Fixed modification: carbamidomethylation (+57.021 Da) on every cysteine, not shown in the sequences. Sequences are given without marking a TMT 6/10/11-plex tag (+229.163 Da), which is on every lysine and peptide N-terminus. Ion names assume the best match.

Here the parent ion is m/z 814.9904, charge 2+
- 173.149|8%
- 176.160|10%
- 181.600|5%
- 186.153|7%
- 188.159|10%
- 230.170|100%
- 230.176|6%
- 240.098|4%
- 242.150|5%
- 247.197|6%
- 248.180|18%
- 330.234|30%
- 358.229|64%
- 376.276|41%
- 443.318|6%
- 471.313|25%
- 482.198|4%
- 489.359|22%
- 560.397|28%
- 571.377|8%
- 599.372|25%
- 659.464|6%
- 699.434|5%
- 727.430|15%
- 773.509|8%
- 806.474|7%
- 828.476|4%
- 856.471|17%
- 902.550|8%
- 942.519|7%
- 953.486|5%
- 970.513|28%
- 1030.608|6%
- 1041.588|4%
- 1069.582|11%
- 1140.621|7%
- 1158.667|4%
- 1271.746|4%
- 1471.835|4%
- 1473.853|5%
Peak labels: y1 +K 376.276, y2 +L 489.359, y3 +A 560.397, y4 +V 659.464, y5 +N 773.509, y6 +E 902.550, y7 +Q 1030.608, y8 +Q 1158.667, y9 +L 1271.746, b1 +Q 358.229, b2 +L 471.313, b3 +Q 599.372, b4 +Q 727.430, b5 +E 856.471, b6 +N 970.513, b7 +V 1069.582, b8 +A 1140.621, b6-NH3 953.486, a1 330.234, a2 443.318, a3 571.377, a4 699.434, a5 828.476, a6 942.519, a7 1041.588, p-NH3 2+ 806.474, int(LQ) 242.150, intact tag 230.170
Plausible peptides:
* QLQQENVALK, probability 99%
Calculated monoisotopic mass: 1627.9663 Da; Matched intensity: 85%; Backbone bonds with an ion: 9 of 9; Order not shown by the fragments: none

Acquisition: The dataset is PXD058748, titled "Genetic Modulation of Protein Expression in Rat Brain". The sample is from Rattus norvegicus. Conditions of this sample: material: whole brain. The peptides result from digestion with trypsin. Fragmentation was carried out by HCD, with Orbitrap Fusion as the instrument.